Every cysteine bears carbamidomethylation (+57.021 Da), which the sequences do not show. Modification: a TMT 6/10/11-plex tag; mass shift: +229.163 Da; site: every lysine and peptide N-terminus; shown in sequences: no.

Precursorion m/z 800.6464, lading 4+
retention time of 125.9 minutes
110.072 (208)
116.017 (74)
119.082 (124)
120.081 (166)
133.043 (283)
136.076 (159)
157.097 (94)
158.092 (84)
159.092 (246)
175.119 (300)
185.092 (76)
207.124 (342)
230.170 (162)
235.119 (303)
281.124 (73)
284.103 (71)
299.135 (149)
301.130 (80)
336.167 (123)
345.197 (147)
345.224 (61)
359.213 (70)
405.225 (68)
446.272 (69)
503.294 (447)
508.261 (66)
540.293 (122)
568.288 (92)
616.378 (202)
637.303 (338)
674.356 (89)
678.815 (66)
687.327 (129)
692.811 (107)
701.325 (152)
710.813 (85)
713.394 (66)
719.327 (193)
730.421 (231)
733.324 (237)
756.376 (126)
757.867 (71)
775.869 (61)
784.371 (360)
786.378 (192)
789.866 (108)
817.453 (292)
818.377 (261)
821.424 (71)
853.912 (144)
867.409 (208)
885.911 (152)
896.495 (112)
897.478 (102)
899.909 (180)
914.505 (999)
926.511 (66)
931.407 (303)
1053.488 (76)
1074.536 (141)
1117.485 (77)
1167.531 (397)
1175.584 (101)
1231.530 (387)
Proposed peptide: DYEFM[Oxidation]WNPHLGYILTCPSNLGTGLR
Estimated confidence: 99%
Mods: oxidation on M5; Bond coverage: 21 of 24; Protein: Creatine kinase B-type (CKB, P12277); Neutral mass: 3198.556 Da; Order taken from the database: P8-H9, G23-L24
Annotation: 914.505 y9+ | 503.294 y5+ | 1167.531 b7-CH4SO+ | 1231.530 b7+ | 784.371 b4+ | 207.124 internal PH-CO | 637.303 b3+ | 931.407 b5+ | 235.119 internal PH | 175.119 y1+ | 817.453 y8+ | 133.043 imm(C(cam)) | 818.377 b11++ | 159.092 imm(W) | 733.324 b9++ | 730.421 y7+ | 867.409 b5-CH4SO+ | 110.072 imm(H) | 616.378 y6+ | 899.909 b12++ | 120.081 imm(F) | 230.170 intact tag | 136.076 imm(Y) | 299.135 internal PSN | 345.197 b1+ | 1074.536 y10+ | 756.376 a4+ | 896.495 y9-H2O+ | 789.866 b10++ | 897.478 y9-NH3+ | 1175.584 y11+ | 157.097 internal PS-CO | 568.288 internal PHLGY | 158.092 y1-NH3+ | 301.130 internal WN | 1117.485 b6+ | 1053.488 b6-CH4SO+ | 185.092 internal PS | 281.124 internal PSN-H2O | 446.272 y4+ | 405.225 internal PHLG | 508.261 b2+ | 713.394 y7-NH3+ | 345.224 y3+

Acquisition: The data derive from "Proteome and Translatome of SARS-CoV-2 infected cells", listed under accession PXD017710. This sample is of Homo sapiens origin. Sample details: run type: fraction series; material: cells; fraction: 7. The enzyme used for digestion was trypsin. Fragment spectra were generated by HCD and measured on Q Exactive HF.